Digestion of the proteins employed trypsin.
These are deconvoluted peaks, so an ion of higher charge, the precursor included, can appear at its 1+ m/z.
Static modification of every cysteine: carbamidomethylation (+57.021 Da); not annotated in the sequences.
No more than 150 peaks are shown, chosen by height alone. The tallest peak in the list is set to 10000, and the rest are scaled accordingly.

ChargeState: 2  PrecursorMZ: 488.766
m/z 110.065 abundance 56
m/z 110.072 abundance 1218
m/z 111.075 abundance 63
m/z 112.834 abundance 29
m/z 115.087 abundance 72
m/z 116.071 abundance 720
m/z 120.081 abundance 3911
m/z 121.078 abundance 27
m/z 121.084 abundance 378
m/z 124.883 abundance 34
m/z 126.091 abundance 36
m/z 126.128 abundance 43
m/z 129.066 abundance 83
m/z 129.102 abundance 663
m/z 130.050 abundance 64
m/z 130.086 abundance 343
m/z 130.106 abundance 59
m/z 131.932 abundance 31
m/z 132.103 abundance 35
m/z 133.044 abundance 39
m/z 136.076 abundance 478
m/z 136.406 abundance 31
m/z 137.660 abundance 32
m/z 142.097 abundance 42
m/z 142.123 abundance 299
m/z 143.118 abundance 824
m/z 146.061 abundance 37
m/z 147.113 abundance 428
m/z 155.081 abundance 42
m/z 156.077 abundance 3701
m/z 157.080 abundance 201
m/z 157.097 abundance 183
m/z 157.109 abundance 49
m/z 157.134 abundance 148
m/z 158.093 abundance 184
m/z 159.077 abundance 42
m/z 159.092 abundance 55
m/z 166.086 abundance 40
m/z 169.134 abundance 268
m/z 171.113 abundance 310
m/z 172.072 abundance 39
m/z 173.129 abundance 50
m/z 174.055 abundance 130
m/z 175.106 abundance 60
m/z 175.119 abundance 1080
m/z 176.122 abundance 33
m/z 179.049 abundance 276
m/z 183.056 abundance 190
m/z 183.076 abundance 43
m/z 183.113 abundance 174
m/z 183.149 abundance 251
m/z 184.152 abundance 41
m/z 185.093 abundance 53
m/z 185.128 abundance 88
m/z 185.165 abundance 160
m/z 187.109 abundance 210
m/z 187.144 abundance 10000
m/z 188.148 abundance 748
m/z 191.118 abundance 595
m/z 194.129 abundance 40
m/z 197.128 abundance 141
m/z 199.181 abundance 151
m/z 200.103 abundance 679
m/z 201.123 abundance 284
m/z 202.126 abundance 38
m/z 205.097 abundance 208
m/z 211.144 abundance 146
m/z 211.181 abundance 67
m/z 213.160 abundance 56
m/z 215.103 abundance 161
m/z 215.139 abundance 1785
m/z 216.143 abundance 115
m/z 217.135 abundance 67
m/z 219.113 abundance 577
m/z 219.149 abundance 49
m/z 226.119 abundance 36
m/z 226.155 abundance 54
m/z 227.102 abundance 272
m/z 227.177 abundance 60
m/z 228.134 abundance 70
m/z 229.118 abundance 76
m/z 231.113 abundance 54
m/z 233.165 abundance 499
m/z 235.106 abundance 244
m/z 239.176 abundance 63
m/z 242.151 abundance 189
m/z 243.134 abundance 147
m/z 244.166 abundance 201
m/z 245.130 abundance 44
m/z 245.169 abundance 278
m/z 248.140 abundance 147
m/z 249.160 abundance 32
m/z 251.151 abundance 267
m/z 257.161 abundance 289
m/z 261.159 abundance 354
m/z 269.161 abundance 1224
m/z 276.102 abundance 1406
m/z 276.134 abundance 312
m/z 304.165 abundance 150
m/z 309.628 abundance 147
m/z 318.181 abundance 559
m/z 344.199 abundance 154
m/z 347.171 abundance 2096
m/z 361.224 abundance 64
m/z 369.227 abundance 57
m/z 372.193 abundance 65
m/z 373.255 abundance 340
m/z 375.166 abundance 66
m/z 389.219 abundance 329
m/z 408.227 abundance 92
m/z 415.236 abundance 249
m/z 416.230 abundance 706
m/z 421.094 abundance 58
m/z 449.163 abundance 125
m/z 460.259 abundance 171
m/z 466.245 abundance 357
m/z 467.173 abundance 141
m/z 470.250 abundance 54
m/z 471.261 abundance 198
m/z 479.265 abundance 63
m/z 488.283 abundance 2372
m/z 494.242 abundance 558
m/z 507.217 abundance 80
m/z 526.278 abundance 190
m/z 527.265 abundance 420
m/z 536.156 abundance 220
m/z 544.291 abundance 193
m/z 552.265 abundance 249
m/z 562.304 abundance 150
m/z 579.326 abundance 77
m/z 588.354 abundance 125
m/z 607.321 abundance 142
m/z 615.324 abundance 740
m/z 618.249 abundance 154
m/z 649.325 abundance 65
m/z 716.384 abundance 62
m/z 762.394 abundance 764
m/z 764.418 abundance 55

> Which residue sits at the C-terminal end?
Histidine, written H.

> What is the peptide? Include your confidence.
TLFAQFLH
Probability: 99%

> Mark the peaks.
110.072  Imm-H
111.075  Imm-H 13C
120.081  Imm-F
121.084  Imm-F 13C
156.077  y1
157.080  y1 13C
187.144  a2
188.148  a2 13C
191.118  int. FA-CO
197.128  b2-H2O
200.103  int. AQ
215.139  b2
216.143  b2 13C
219.113  int. FA
233.165  int. LF-CO
248.140  int. QF-CO
251.151  y2-H2O
261.159  int. LF
269.161  y2
276.134  int. QF
344.199  b3-H2O
347.171  int. FAQ
389.219  int. QFL
415.236  b4-H2O
416.230  y3
460.259  int. LFAQ
494.242  int. FAQF
526.278  y4-H2O
527.265  y4-NH3
544.291  y4
615.324  y5
762.394  y6